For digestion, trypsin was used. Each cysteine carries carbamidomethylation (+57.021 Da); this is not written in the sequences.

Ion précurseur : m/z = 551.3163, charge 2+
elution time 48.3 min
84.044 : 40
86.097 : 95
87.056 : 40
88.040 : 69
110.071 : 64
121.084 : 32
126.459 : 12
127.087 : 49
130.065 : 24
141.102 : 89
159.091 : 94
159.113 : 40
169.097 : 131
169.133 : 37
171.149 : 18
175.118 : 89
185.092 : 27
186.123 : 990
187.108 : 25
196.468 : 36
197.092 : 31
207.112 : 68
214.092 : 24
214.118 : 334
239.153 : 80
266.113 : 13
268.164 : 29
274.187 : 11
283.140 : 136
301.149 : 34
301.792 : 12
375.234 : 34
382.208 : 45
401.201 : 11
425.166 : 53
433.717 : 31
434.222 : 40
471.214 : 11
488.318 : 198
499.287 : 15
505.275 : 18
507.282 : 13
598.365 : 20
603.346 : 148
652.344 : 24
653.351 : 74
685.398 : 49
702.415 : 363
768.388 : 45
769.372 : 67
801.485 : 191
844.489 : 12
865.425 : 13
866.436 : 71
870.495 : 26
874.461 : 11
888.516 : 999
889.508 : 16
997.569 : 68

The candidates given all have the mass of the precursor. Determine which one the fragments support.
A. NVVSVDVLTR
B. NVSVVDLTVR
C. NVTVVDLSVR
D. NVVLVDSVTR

Candidate B. Totals of matched b and y ions: 7 for A, 11 for B, 4 for C and 4 for D.

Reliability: 0.99
Fragment matches: 175.12 (y1), 274.19 (y2), 375.23 (y3), 488.32 (y4), 603.35 (y5), 702.42 (y6), 801.49 (y7), 888.52 (y8), 214.12 (b2), 301.15 (b3), 499.29 (b5), 870.50 (y8-H2O), 197.09 (b2-NH3), 283.14 (b3-H2O), 382.21 (b4-H2O), 87.06 (a1), 186.12 (a2), 159.11 (int. VS-CO), 169.10 (int. VS-H2O), 187.11 (int. VS), 401.20 (int. SVVD), 86.10 (immonium L/I), 88.04 (immonium D)